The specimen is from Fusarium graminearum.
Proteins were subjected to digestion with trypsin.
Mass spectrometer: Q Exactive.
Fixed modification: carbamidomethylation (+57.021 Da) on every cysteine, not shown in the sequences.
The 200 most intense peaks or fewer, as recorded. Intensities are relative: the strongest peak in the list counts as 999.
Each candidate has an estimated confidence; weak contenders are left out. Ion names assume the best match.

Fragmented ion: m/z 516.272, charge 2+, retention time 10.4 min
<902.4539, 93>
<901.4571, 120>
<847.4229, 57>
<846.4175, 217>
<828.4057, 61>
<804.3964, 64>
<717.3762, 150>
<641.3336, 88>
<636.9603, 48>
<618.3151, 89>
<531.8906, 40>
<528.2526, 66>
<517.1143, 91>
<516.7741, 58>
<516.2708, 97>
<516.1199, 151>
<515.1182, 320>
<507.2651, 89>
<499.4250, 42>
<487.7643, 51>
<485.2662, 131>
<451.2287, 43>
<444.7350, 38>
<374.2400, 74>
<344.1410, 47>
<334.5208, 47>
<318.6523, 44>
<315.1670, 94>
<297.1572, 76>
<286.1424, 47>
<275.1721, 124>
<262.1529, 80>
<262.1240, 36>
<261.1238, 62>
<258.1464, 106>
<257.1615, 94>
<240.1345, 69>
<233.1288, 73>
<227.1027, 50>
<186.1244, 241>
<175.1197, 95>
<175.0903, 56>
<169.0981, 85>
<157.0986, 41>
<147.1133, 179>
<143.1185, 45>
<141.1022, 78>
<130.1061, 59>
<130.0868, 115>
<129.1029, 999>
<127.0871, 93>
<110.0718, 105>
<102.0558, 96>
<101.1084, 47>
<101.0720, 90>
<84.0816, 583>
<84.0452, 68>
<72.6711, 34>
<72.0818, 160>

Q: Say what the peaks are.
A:
147.1133  y1
275.1721  y2
374.2400  y3
618.3151  y5
717.3762  y6
846.4175  y7
487.7643  y8++
186.1244  b2
315.1670  b3
129.1029  y1-H2O
130.0868  y1-NH3
257.1615  y2-H2O
258.1464  y2-NH3
485.2662  y4-H2O
828.4057  y7-H2O
169.0981  b2-NH3
297.1572  b3-H2O
507.2651  p-H2O++
516.2708  p++
72.0818  Imm-V
84.0452  Imm-E-H2O
84.0816  Imm-K-NH3
101.0720  Imm-Q
101.1084  Imm-K
102.0558  Imm-E
130.1061  y1-H2O 13C
516.7741  p++ 13C
847.4229  y7 13C

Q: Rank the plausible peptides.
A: GKEVDEVQK (confidence 99%)

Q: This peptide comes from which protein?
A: Ubiquitin-like domain-containing protein (FUG_LOCUS55397, A0A2H3G849, Gibberella zeae), residues 209 to 217.

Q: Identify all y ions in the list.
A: y1, y2, y3, y5, y6, y7 and y8.